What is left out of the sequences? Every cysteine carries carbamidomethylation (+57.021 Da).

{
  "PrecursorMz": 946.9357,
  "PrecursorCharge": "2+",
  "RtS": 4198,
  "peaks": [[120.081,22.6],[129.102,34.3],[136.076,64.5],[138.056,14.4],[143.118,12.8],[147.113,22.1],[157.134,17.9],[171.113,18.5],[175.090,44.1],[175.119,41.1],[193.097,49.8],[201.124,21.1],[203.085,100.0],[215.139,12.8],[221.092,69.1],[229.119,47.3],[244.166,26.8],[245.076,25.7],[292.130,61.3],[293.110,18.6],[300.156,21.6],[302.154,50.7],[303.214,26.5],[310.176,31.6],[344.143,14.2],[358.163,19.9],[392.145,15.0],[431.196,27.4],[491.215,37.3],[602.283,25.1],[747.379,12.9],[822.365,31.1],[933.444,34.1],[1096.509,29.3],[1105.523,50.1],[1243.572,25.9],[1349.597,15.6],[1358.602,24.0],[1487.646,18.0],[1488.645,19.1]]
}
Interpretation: MAVEIDEPSVGYYEYK
Est. probability: 0.99
Modified residues: none
Elemental formula: C86H125N17O29S
Calculated monoisotopic mass: 1891.8550 Da
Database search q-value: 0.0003
Protein: Methyl-accepting chemotaxis protein (TDE_2549, Q73JZ0)
Location: 239-254
Organism: Treponema denticola
Order not fixed by the main ion series: M1-A2, D6-E7, P8-V10, G11-Y12, Y13-E14
Assigned peaks: 129.102 y1-H2O, 136.076 immonium Y, 147.113 y1, 175.090 a2, 203.085 b2, 300.156 internal-AVE, 302.154 b3, 310.176 y2, 358.163 internal-EID, 431.196 b4, 602.283 y4, 822.365 y6, 1105.523 y9, 1349.597 y11

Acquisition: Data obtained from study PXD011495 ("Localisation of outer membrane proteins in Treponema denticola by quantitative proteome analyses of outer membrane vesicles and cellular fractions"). Sample species: Treponema denticola ATCC 35405. Sample details: strain: ATCC 35405. Peptides were generated by digestion with trypsin. Which instrument and fragmentation? Q Exactive and HCD.